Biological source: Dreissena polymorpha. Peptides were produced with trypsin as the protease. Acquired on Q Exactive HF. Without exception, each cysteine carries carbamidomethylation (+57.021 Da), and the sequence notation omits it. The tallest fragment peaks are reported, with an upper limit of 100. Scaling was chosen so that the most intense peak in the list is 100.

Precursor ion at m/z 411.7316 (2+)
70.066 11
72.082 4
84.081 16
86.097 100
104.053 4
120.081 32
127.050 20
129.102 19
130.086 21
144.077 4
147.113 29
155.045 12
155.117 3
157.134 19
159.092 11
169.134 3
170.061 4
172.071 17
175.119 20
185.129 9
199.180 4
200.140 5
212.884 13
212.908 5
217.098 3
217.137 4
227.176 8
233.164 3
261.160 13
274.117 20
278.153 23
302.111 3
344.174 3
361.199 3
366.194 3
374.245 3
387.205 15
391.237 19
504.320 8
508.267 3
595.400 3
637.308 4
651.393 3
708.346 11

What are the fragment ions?
imm K-NH3 84.081; imm L/I 86.097; imm M 104.053; imm F 120.081; y1-H2O 129.102; y1-NH3 130.086; a2 144.077; y1 147.113; b2-NH3 155.045; b2 172.071; internal LL-CO 199.180; internal LL 227.176; internal FL-CO 233.164; internal FL 261.160; y2 278.153; b3-NH3 302.111; internal FLL 374.245; y3 391.237; y4 504.320; y5 651.393

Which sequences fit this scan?
1. GNFLLMK, probability 99%

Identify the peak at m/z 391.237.
The ion observed at m/z 391.237 is y3. It represents the last 3 residues (LMK), charge 1+.

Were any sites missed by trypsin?
There are none.

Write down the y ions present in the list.
y1, y2, y3, y4 and y5.

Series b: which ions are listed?
b2.